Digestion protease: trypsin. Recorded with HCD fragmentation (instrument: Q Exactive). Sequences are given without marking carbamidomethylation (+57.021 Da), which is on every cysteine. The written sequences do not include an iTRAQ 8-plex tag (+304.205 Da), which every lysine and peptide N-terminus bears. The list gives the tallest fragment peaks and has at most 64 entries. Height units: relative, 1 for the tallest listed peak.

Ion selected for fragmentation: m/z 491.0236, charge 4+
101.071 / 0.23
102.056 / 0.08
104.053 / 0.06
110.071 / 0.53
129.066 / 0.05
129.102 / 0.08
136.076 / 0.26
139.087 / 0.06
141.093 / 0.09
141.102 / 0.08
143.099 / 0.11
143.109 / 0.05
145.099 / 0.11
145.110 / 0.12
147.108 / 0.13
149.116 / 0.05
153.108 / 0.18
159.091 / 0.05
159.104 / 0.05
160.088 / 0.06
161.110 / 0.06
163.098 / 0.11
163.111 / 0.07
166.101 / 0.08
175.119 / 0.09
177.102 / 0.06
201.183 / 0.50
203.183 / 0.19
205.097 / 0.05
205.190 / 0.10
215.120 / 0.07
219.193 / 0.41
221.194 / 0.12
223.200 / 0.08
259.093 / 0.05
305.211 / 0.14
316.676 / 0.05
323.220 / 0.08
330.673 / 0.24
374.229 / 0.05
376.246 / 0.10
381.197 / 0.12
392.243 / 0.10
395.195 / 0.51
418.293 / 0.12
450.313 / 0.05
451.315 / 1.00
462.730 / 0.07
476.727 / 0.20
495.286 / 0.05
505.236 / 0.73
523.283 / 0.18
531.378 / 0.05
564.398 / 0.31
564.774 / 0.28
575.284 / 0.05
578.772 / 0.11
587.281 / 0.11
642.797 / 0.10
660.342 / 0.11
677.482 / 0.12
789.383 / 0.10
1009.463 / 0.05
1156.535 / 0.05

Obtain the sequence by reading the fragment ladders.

The precursor is at m/z 491.0236, its charge is 4+, and its neutral mass is 1960.065 Da.

y series, read from the C-terminus, beginning at water plus a proton (19.018):
y1 451.315: +432.297 = K(+304.21)
y2 564.398: +113.083 = L/I
y3 677.482: +113.084 = L/I
Difference between MH+ and the last y ion: 1283.59 = a gap (residues unknown)

The b ions, taken from the N-terminus, build up from a proton (1.007):
b1 392.243: +391.236 = S with the terminal +304.21
b2 523.283: +131.040 = M
b3 660.342: +137.059 = H
b4 789.383: +129.041 = E
b6 1009.463: +220.080 = maybe G + Y; order not shown
b7 1156.535: +147.072 = F

The complement of y 677.482 lies 128.06 from b 1156.535: Q

Putting the steps together: SMHE(220.080 Da)FQLLK. This is not a full sequence. L stands for leucine or isoleucine, which have the same mass.

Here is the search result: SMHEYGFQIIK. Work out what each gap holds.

Gap 220.080 -> YG (220.085)
Calculated mass 1960.070 Da; observed 1960.065 Da.

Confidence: 99%
Assignments: 101.071 is imm Q, 102.056 is imm E, 104.053 is imm M, 110.071 is imm H, 136.076 is imm Y, 177.102 is int. GF-CO, 205.097 is int. GF, 305.211 is tag ion, 330.673 is b3²⁺, 392.243 is b1, 395.195 is b4²⁺, 451.315 is y1, 476.727 is b5²⁺, 495.286 is a2, 505.236 is b6²⁺, 523.283 is b2, 564.398 is y2, 578.772 is b7²⁺, 642.797 is b8²⁺, 660.342 is b3, 677.482 is y3, 789.383 is b4, 1009.463 is b6, 1156.535 is b7